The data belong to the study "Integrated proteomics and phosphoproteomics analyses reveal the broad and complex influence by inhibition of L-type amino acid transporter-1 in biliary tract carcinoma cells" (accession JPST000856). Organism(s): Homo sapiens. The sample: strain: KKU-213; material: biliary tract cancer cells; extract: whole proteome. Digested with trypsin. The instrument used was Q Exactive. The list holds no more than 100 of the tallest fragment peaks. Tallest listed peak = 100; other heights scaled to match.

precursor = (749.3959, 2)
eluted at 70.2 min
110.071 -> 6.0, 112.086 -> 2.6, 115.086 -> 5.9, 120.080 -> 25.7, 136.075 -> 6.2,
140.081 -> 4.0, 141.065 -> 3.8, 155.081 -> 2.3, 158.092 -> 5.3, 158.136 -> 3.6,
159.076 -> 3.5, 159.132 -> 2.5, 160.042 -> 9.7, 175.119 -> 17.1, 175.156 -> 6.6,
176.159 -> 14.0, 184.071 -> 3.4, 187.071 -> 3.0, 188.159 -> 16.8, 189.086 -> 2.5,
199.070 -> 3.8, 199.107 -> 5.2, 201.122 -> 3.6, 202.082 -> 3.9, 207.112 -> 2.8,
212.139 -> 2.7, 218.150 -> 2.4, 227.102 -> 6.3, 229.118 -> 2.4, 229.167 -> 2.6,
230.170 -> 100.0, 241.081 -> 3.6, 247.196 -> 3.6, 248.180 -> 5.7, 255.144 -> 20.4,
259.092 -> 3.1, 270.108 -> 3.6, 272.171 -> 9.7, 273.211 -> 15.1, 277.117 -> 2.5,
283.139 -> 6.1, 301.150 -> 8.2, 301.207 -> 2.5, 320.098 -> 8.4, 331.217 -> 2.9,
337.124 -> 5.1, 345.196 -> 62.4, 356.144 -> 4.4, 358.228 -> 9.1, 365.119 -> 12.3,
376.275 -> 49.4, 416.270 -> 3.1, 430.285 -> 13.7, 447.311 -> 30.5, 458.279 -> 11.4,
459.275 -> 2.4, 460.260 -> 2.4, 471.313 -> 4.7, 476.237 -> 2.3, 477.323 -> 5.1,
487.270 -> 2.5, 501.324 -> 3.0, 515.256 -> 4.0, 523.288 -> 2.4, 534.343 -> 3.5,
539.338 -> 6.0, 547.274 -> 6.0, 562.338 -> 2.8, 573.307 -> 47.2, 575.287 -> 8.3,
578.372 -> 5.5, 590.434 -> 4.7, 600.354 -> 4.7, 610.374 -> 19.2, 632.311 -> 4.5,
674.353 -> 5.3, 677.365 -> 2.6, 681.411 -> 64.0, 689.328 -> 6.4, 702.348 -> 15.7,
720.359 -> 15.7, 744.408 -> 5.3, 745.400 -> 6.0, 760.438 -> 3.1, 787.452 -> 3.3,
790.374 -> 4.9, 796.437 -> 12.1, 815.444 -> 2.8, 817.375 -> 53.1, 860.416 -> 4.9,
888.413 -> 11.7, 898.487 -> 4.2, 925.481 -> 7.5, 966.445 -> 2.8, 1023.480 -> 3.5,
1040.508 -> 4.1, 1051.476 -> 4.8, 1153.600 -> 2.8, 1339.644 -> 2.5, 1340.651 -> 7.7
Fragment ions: {"y1": 376.275, "y2": 447.311, "y3": 610.374, "y4": 681.411, "y5": 796.437, "y6": 925.481, "y7": 1040.508, "y8": 1153.600, "b1": 345.196, "b2": 458.279, "b3": 573.307, "b4": 702.348, "b5": 817.375, "b6": 888.413, "b7": 1051.476, "y7-NH3": 1023.480, "a2": 430.285, "a4": 674.353, "a6": 860.416, "int. N[Deamidated]A-CO": 159.076, "int. N[Deamidated]A": 187.071, "int. ID-CO": 201.122, "int. ID": 229.118, "Imm-Y": 136.075, "cleaved tag": 230.170}
Suggested sequence: [TMT6plex]-DIDEN[Deamidated]AYAK[TMT6plex]
Certainty: 99%
Formula: C60[13C]8H106N12[15N]2O23
Theoretical neutral mass: 1496.7764 Da
Precursor error: +0.5 ppm
Intensity explained: 56%
Protein match: 26S proteasome non-ATPase regulatory subunit 2 (PSMD2, Q13200)
Position in protein: 220-228
Protein's organism: Homo sapiens
Neutral mass: 1496.777 Da
Order not fixed by the main ion series: none